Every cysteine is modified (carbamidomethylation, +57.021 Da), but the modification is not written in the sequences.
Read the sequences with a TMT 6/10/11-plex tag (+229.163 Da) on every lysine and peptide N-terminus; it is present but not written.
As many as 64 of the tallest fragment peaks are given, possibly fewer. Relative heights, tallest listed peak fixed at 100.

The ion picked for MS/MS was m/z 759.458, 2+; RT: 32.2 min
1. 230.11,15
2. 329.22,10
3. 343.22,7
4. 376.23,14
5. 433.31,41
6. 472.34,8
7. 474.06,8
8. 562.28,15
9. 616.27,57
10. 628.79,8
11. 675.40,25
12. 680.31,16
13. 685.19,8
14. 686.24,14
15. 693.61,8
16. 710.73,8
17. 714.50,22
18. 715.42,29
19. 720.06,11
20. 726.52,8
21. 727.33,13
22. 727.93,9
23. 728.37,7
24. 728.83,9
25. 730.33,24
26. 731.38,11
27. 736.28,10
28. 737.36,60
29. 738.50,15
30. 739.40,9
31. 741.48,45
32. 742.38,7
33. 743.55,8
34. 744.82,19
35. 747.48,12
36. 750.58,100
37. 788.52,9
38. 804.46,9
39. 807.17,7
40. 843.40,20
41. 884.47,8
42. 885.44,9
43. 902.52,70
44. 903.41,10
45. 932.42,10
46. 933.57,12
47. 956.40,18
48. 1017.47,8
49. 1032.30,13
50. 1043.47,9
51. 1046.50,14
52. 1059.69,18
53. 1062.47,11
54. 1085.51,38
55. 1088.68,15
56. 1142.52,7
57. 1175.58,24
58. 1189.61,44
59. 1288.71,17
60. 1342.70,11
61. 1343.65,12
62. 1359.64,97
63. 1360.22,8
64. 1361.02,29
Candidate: VTADNILEGK - high
Mods: only the fixed ones | Elemental formula: C61[13C]8H118N14[15N]2O21 | Calculated monoisotopic mass: 1516.8867 Da | Explained intensity: 44% | Backbone bonds with an ion: 9 of 9 | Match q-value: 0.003 | From protein: Galactofuranose-binding protein YtfQ (ytfQ, P39325) | Location: 126-135 | Taxon: Escherichia coli | Termini: one end was not made by the enzyme | Order taken from the database: none
Peak annotations:
376.23,y1
433.31,y2
562.28,y3
675.40,y4
788.52,y5
902.52,y6
1017.47,y7
1088.68,y8
1189.61,y9
329.22,b1
616.27,b4
730.33,b5
843.40,b6
956.40,b7
1085.51,b8
1142.52,b9
884.47,y6-H2O
885.44,y6-NH3
750.58,p-H2O^2+
731.38,b5 isotope
903.41,y6 isotope

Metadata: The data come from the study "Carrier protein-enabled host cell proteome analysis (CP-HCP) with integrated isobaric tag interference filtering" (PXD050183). The specimen is from Escherichia coli. Experimental condition: strain: DH5-alpha; material: cell lysate digest; medium: LB broth. Proteins were proteolysed with trypsin. The instrument was Orbitrap Fusion, and the fragmentation method was CID. Fragment tolerance: 0.5 m/z.